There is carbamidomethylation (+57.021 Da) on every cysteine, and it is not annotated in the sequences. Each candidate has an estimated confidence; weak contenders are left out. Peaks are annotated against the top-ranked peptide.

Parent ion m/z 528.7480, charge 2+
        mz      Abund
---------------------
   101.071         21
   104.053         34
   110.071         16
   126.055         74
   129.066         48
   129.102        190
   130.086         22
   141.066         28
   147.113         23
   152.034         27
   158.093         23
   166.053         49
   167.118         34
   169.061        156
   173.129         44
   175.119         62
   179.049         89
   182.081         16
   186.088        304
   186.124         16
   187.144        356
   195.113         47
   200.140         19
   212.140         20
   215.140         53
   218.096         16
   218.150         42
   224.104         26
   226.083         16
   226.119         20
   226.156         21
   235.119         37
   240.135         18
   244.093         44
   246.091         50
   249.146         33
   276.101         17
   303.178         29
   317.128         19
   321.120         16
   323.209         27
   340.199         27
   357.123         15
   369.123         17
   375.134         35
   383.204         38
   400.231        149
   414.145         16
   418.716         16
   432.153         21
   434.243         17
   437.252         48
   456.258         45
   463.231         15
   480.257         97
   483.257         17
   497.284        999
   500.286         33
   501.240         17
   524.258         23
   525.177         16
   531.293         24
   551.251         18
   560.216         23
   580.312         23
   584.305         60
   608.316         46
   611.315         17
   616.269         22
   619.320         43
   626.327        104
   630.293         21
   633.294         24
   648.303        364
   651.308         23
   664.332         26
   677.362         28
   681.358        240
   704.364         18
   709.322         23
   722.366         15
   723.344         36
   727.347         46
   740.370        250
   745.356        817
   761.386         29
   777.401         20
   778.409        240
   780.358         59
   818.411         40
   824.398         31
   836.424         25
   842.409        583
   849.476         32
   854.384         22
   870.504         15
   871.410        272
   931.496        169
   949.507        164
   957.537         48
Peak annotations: 101.071 is imm(Q), 104.053 is imm(M), 158.093 is a(2), 169.061 is b(2)-NH3, 175.119 is y(1), 186.088 is b(2), 226.119 is internal PGA, 249.146 is y(5)++, 303.178 is y(3), 317.128 is b(3), 357.123 is internal MNE-H2O, 375.134 is internal MNE, 383.204 is y(4)-NH3, 400.231 is y(4), 414.145 is b(4)-NH3, 480.257 is y(5)-NH3, 497.284 is y(5), 560.216 is b(5), 608.316 is y(6)-H2O, 626.327 is y(6), 722.366 is y(7)-H2O, 723.344 is y(7)-NH3, 740.370 is y(7), 854.384 is y(8)-NH3, 871.410 is y(8)
Peptide: GQMNEPPGAR (prob. 99%)
Calculated monoisotopic mass: 1055.4818 Da | Error: -0.4 ppm | Bonds covered: 7 of 9 | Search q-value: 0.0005 | Protein's organism: Caenorhabditis elegans | Neutral mass: 1055.481 Da | Residues whose order the peaks leave open: G1-Q2, G8-A9

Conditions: The material is from Caenorhabditis elegans. Conditions of this sample: strain: syp-4::ha(ie29); gfp::cosa-1(meIs8); genotype: HA-tagged SYP-4, GFP-tagged COSA-1; material: meiotic nuclei from germline; time: young adult (48 hours after L1); medium: peptone-enriched nematode growth medium with E. coli OP50; treatment: bait: anti-HA antibody (SYP-4::HA); extract: anti-HA immunoprecipitation, in-gel digestion. Proteins were proteolysed with chymotrypsin.